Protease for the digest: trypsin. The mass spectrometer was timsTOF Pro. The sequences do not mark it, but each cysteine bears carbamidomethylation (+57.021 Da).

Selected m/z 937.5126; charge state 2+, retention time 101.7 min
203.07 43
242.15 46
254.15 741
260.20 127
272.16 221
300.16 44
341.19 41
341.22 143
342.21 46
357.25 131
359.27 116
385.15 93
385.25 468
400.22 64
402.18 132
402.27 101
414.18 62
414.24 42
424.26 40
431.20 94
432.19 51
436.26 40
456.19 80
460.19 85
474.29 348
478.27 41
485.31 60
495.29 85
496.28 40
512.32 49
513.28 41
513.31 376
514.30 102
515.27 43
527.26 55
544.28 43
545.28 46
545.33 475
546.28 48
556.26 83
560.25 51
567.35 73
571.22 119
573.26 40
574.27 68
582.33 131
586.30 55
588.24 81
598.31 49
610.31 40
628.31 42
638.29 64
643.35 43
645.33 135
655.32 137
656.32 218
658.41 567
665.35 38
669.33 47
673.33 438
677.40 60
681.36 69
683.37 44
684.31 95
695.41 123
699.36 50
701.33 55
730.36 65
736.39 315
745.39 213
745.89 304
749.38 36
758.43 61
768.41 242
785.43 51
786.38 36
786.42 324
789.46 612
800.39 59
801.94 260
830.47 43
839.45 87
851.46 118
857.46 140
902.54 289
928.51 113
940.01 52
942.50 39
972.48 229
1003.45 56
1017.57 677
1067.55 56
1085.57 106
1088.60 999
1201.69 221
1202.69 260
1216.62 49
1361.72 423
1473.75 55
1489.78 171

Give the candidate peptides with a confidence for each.
ATVIQCLADLMLADVLK, probability 99%

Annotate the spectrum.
{"242.15": "int(IQ)", "254.15": "b3-H2O", "260.20": "y2", "272.16": "b3", "300.16": "int(LAD)", "341.22": "int(VIQ)", "357.25": "a4", "359.27": "y3", "385.25": "b4", "402.18": "int(IQC)", "431.20": "int(ADLM)", "460.19": "int(CLAD)", "474.29": "y4", "485.31": "a5", "495.29": "b5-H2O", "496.28": "b5-NH3", "513.31": "b5", "515.27": "int(IQCL)", "545.33": "y5", "655.32": "b6-H2O", "656.32": "b6-NH3", "658.41": "y6", "673.33": "b6", "681.36": "y12^2+", "736.39": "y13-H2O^2+", "745.39": "y13^2+", "745.89": "y13^2+ isotope", "758.43": "a7", "768.41": "b7-H2O", "786.42": "b7", "789.46": "y7", "801.94": "y14^2+", "839.45": "b8-H2O", "851.46": "y15^2+", "857.46": "b8", "902.54": "y8", "928.51": "parent-H2O^2+", "972.48": "b9", "1017.57": "y9", "1067.55": "b10-H2O", "1085.57": "b10", "1088.60": "y10", "1201.69": "y11", "1202.69": "y11 isotope", "1216.62": "b11", "1361.72": "y12", "1489.78": "y13"}

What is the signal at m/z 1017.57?
The signal at m/z 1017.57 is annotated y9: the last 9 residues (DLMLADVLK), charge 1+.

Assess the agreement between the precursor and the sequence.
A theoretical m/z of 937.5099 puts the error at +2.9 ppm.